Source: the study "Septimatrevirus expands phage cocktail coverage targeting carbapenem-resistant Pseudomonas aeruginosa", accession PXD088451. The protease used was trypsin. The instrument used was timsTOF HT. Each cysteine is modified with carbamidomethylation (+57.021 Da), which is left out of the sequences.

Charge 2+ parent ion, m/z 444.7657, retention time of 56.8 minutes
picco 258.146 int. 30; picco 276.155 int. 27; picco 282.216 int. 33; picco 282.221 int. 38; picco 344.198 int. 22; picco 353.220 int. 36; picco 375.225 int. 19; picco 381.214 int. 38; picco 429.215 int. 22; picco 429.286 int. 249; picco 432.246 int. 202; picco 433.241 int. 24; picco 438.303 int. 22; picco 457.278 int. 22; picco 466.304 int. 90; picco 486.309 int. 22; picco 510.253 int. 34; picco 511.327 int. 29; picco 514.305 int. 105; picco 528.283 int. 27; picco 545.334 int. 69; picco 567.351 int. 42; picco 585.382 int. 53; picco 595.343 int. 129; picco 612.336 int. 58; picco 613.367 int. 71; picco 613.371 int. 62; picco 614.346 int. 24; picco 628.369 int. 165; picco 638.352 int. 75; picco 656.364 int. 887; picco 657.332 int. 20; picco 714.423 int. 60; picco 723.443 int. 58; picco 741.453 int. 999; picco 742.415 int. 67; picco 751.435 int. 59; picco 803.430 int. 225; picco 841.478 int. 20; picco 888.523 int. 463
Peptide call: FIT[-18.0106]LGVEK (good, 90%)
Theoretical neutral mass: 887.5117 Da | Error: +5.8 ppm | Explained intensity: 58% | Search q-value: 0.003 | Neutral mass: 887.517 Da
What each peak is:
y2-18 258.146
y2 276.155
b3 344.198
T[-18.0106]LGV internal 353.220
y3 375.225
a4 429.286
y4 432.246
b4 457.278
a5 486.309
b5 514.305
y5 545.334
a6 585.382
b6 613.371
y6 628.369
a7 714.423
y7-18 723.443
y7 741.453
b7 742.415
parent 888.523